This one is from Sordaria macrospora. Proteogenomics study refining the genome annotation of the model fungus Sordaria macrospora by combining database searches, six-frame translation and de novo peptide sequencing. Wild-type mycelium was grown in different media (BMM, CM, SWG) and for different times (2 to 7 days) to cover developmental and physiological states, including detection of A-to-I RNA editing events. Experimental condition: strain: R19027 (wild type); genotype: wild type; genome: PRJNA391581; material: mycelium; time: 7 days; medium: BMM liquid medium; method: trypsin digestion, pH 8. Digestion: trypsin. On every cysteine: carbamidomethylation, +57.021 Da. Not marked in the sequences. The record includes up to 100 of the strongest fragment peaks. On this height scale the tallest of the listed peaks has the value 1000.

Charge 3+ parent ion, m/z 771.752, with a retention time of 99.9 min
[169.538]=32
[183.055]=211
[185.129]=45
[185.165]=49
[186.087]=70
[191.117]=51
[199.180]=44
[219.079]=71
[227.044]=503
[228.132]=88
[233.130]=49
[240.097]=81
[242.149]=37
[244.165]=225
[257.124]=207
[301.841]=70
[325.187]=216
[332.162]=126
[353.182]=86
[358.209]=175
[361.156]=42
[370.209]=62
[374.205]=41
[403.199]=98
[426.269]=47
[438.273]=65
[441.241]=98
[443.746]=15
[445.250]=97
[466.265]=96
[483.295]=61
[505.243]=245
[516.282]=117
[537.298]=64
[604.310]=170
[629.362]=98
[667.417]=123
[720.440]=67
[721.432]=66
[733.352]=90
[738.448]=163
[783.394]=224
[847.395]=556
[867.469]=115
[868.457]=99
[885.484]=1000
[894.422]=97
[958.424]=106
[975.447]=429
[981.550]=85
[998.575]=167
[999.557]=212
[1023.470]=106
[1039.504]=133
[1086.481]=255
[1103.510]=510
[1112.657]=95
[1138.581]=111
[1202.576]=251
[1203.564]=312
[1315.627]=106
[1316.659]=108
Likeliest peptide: QGALIALAM[Oxidation]ILVQQNEVM[Oxidation]NPK
Certainty: 99%
Calculated monoisotopic mass: 2312.2232 Da | Explained intensity: 70% | Backbone bonds with an ion: 17 of 20 | Precursor neutral mass: 2312.234 Da | Residues whose order the peaks leave open: Q1-G2, A6-L7, P20-K21
Annotation:
ion	m/z
b9	885.484
y7	847.395
y9	1103.510
y8	975.447
y9-NH3	1086.481
y10	1202.576
y4	505.243
y2	244.165
y7-CH4SO	783.394
b3	257.124
y3	358.209
y5	604.310
b10	998.575
b8	738.448
internal-LAM[Oxidation]	332.162
b7	667.417
b9-H2O	867.469
y10-CH4SO	1138.581
y8-NH3	958.424
b9-NH3	868.457
y4-CH4SO	441.241
internal-ALAM[Oxidation]	403.199
internal-LAM[Oxidation]I	445.250
b5-NH3	466.265
y6	733.352
internal-VQ	228.132
b4-NH3	353.182
b10-NH3	981.550
b3-NH3	240.097
internal-AM[Oxidation]	219.079
b2	186.087
b8-H2O	720.440
b6-NH3	537.298
b4	370.209
b5	483.295
internal-AL	185.129
internal-VM[Oxidation]N	361.156
internal-GAL	242.149